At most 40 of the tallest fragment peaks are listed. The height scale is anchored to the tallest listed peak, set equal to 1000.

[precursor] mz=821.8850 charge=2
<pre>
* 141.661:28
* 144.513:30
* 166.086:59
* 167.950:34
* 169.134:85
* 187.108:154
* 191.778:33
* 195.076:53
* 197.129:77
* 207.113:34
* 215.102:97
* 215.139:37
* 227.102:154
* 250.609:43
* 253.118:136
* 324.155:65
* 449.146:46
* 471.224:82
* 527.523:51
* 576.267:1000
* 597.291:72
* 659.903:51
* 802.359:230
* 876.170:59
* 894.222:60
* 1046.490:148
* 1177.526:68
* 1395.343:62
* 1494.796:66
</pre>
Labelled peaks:
y1	166.086
y2	253.118
y5	576.267
y7	802.359
y9	1046.490
b2	215.102
b6	597.291
a2	187.108
int(PV-CO)	169.134
int(PV)	197.129
int(EP)	227.102
int(PEP)	324.155
int(PFPE)	471.224
Sequences that fit:
1. DVGEPVPFPEPPESF | 0.90
Modified residues: none; Calculated mass: 1641.7563 Da; Precursor error: -0.5 ppm; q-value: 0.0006; Precursor neutral mass: 1641.755 Da; Residues whose order the peaks leave open: D1-V2, G3-V6, P7-F8, P9-E10, P11-E13

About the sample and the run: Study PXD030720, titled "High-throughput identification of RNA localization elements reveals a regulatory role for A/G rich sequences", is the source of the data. The sample derives from Mus musculus. The sample: material: RNA pull-down eluate from differentiated neuronal cell lysate; extract: desthiobiotinylated RNA affinity purification. Digestion enzyme: trypsin. Mass spectrometer used: Q Exactive HF. These are deconvoluted peaks, so an ion of higher charge, the precursor included, can appear at its 1+ m/z.